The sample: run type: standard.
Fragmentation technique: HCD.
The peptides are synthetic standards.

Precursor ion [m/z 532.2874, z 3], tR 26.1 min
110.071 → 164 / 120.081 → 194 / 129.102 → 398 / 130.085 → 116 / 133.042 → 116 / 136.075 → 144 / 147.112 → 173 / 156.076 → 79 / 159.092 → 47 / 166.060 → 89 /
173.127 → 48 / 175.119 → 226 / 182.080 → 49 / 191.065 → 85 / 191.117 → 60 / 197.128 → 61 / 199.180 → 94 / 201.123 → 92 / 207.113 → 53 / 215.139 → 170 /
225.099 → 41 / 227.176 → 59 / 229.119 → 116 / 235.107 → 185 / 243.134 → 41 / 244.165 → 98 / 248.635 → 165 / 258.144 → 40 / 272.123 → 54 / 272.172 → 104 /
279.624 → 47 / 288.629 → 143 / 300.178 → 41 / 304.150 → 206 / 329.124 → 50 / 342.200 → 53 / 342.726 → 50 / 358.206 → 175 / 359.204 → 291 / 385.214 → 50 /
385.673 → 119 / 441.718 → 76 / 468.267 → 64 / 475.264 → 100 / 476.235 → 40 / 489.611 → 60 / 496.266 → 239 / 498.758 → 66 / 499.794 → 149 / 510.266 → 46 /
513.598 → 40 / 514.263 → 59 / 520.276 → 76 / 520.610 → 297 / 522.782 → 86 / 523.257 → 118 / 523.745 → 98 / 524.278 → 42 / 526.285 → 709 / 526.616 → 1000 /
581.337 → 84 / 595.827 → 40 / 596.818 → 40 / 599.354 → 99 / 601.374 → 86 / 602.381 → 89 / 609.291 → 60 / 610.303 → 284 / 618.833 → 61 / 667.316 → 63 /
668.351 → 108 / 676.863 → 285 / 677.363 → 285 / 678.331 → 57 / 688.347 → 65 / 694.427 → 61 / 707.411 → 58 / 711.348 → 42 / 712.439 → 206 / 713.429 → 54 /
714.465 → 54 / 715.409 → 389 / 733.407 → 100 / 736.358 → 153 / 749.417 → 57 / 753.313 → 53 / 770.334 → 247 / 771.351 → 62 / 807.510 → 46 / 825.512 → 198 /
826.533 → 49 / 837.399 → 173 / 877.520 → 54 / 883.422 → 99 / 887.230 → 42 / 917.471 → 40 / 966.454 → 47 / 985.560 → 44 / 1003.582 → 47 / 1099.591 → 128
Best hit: ELSRIIIC[+57.0215]NHSPR
Assignment confidence: 0.99
Mods: carbamidomethylation on C8 | Elemental formula: C67H115N23O20S | Bonds covered: 10 of 12 | Measured neutral mass: 1593.840 Da
Peak identities: imm H (110.071); imm C(cam) (133.042); internal LS-CO (173.127); y1 (175.119); internal II-CO (199.180); internal LS (201.123); a2 (215.139); internal HS (225.099); internal II (227.176); b2 (243.134); y4++ (248.635); y2 (272.172); b5++ (300.178); y3 (359.204); y6++ (385.673); y4 (496.266); y8++ (498.758); prec-H2O+++ (526.285); prec-NH3+++ (526.616); b5-H2O (581.337); b5 (599.354); y5 (610.303); b10++ (618.833); y11-NH3++ (668.351); y11++ (676.863); y11++ iso1 (677.363); b6-H2O (694.427); b6 (712.439); y12++ (733.407); y6-NH3 (753.313); y6 (770.334); b7-H2O (807.510); b7 (825.512); y7 (883.422); b8 (985.560); b9 (1099.591)